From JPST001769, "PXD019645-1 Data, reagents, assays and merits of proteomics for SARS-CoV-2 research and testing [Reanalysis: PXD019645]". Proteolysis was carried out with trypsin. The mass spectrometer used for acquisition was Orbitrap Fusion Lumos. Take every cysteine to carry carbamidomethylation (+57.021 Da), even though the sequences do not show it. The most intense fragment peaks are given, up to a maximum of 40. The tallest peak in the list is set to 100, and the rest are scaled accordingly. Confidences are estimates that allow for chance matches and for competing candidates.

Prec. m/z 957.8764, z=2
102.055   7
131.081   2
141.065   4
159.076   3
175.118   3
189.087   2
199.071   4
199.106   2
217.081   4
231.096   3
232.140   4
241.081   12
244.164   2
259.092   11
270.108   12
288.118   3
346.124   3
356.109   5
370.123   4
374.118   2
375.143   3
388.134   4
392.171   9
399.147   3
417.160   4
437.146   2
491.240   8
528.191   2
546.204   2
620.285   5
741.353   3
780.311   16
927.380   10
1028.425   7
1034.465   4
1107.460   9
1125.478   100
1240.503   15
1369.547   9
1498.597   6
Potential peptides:
#1 ASEEEEDPTFCEVCGR (99%)
Modified residues: only the fixed ones
Elemental formula: C76H115N21O33S2
Monoisotopic mass: 1913.7408 Da
Matched intensity: 97%
Backbone bonds with an ion: 14 of 15
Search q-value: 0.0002
Precursor neutral mass: 1913.738 Da
Fragment ions: 175.118 -> y1, 232.140 -> y2, 392.171 -> y3, 491.240 -> y4, 620.285 -> y5, 780.311 -> y6, 927.380 -> y7, 1028.425 -> y8, 1125.478 -> y9, 1240.503 -> y10, 1369.547 -> y11, 1498.597 -> y12, 159.076 -> b2, 288.118 -> b3, 417.160 -> b4, 546.204 -> b5, 375.143 -> y3-NH3, 1107.460 -> y9-H2O, 141.065 -> b2-H2O, 270.108 -> b3-H2O, 399.147 -> b4-H2O, 528.191 -> b5-H2O, 131.081 -> a2, 189.087 -> int(SE-CO), 199.071 -> int(SE-H2O), 199.106 -> int(PT), 217.081 -> int(SE), 231.096 -> int(EE-CO), 241.081 -> int(EE-H2O), 259.092 -> int(EE), 346.124 -> int(SEE), 356.109 -> int(EED-H2O), 370.123 -> int(EEE-H2O), 374.118 -> int(EED), 388.134 -> int(EEE), 437.146 -> int(FCE), 102.055 -> imm. E